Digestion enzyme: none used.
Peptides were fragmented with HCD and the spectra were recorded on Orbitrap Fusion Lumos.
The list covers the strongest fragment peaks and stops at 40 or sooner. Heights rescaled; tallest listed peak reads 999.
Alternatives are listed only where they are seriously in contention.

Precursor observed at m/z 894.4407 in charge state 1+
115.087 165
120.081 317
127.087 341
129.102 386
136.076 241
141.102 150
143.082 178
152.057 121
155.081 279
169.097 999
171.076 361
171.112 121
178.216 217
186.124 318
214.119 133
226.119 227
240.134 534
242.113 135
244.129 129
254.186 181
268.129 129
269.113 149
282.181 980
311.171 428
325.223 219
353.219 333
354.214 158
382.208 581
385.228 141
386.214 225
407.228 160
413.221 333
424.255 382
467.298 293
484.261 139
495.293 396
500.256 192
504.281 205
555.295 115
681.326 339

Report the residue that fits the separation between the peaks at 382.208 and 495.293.
Gap: 113.085 | Match: leucine or isoleucine (L/I) | Residue mass: 113.084

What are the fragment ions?
269.113 = y2, 681.326 = y6, 143.082 = b2, 214.119 = b3, 311.171 = b4, 382.208 = b5, 495.293 = b6, 115.087 = a2, 186.124 = a3, 354.214 = a5, 467.298 = a6, 240.134 = int. AAP, 282.181 = int. PAI, 353.219 = int. APAI, 413.221 = int. PAIM, 500.256 = int. PAIMS, 136.076 = Imm-Y

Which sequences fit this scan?
  AAAPAIMSY (prob. 99%)